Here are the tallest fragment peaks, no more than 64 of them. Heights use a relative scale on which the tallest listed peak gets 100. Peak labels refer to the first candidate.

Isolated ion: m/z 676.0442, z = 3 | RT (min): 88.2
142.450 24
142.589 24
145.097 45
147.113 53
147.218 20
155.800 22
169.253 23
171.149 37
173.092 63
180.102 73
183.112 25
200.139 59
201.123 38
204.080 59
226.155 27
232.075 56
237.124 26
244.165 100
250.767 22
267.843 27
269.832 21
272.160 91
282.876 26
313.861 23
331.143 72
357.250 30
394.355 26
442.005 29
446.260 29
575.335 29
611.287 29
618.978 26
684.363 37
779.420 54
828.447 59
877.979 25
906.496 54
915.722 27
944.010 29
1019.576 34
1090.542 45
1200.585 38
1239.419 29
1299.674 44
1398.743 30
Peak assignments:
y1 +K: 147.113
y2 +P: 244.165
y3 +L: 357.250
y11: 1299.674
y12 +V: 1398.743
y15++ +VGT: 828.447
y16++ +V: 877.979
b2 +TA: 173.092
b3 +V: 272.160
y2-H2O: 226.155
a2: 145.097
Leading candidate: TAVVVGTVTDDVRIQDLPK
Posterior probability: 0.90
Mods: none
Precursor error: +0.1 ppm
Share of listed intensity explained: 32%
Bond coverage: 8 of 18
From protein: Ribosomal protein L18 (RPL18, A0A671XAA5)
Species: Sparus aurata
Measured neutral mass: 2025.111 Da
Order taken from the database: T1-A2, V5-T7, T9-D16

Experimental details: The material is from Sparus aurata. The sample: material: skin mucus; treatment: hypoxia. The peptides come from proteins digested with trypsin. Acquisition was done on Q Exactive.